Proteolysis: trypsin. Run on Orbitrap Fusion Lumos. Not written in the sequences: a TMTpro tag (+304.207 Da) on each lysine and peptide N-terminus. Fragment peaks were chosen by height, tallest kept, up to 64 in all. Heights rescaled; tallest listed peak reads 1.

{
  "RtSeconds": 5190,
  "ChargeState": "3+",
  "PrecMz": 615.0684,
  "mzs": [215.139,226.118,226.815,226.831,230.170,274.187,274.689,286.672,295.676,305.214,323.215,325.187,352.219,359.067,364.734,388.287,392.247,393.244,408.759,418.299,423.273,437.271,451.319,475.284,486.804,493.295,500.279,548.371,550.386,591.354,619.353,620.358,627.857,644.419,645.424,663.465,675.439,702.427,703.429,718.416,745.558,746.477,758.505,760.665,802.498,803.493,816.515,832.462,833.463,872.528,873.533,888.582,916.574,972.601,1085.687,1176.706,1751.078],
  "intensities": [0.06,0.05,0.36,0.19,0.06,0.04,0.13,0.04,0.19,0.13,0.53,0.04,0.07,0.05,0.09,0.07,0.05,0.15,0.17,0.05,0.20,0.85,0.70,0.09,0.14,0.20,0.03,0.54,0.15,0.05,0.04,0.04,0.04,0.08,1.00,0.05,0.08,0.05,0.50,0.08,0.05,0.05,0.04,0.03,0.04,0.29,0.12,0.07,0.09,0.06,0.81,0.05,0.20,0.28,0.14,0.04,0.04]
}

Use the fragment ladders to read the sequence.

Taking the precursor at m/z 615.0684 with its charge of 3+, we get a neutral mass of 1842.183 Da.

With water plus a proton (19.018) as the starting point, the y ladder from the C-terminus reads:
y1 451.319: +432.301 = K(+304.21)
y2 548.371: +97.052 = P
y3 645.424: +97.053 = P
y4 758.505: +113.081 = L/I
The last y ion falls 1084.69 short of MH+, which corresponds to unidentified residues

The b ladder begins at 1.007 (a proton) and is read from the N-terminus:
b1 392.247: +391.240 = S with the terminal +304.21
b2 493.295: +101.048 = T
b4 703.429: +210.134 = perhaps L/I + P (order unknown)
b5 816.515: +113.086 = L/I
b6 873.533: +57.018 = G
b7 972.601: +99.068 = V
b8 1085.687: +113.086 = L/I

So far the sequence reads ST<210.134>LGVLLPPK, with masses in place of the unread parts. Read L as L or I.

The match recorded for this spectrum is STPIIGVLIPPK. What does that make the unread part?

Gap 210.134 -> PI (210.137)
Calculated mass 1842.184 Da; observed 1842.183 Da.

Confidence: 0.99
Labelled peaks: y2²⁺ (274.689); intact tag (305.214); y3²⁺ (323.215); b1 (392.247); y1 (451.319); b2-H2O (475.284); b2 (493.295); y2 (548.371); y3 (645.424); a4 (675.439); b4 (703.429); y4 (758.505); b5 (816.515); b6 (873.533); b7 (972.601); b8 (1085.687)